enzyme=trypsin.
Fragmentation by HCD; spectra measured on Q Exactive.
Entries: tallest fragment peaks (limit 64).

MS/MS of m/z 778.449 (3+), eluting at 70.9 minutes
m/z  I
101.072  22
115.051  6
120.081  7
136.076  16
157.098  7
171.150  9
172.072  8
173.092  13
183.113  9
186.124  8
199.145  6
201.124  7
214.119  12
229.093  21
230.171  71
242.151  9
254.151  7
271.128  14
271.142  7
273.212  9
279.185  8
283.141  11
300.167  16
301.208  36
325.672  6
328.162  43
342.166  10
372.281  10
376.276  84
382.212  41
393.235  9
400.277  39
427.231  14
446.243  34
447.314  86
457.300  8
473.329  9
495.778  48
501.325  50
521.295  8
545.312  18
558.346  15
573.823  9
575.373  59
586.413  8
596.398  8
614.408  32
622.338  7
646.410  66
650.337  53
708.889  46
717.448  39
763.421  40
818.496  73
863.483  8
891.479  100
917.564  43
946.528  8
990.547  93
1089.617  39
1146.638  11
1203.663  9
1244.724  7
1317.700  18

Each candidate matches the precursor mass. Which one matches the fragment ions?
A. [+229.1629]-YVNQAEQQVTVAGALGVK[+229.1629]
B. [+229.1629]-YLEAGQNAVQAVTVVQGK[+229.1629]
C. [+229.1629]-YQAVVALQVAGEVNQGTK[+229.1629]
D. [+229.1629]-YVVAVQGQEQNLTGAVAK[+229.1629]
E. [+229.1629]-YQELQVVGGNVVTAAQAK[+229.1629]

The answer is E. Ion types: b and y; matched: 2 for A, 4 for B, 3 for C, 4 for D and 18 for E.

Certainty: 99%
Assignments:
y1 +K[+229.1629]: 376.276
y2 +A: 447.314
y3 +Q: 575.373
y4 +A: 646.410
y5 +A: 717.448
y6 +T: 818.496
y7 +V: 917.564
y11: 1244.724
b1 +[+229.1629]-Y: 393.235
b2 +Q: 521.295
b3 +E: 650.337
b4 +L: 763.421
b5 +Q: 891.479
b6 +V: 990.547
b7 +V: 1089.617
b8 +G: 1146.638
b9 +G: 1203.663
b10 +N: 1317.700
y3-17: 558.346
a3: 622.338
a5: 863.483
GG internal: 115.051
VG internal: 157.098
VV-28 internal: 171.150
GN internal: 172.072
TA internal: 173.092
VT-18 internal: 183.113
NV-28 internal: 186.124
VV internal: 199.145
VT internal: 201.124
NV internal: 214.119
GGN internal: 229.093
LQ internal: 242.151
GNV internal: 271.142
VGGN internal: 328.162
imm(Q): 101.072
imm(Y): 136.076
intact tag: 230.171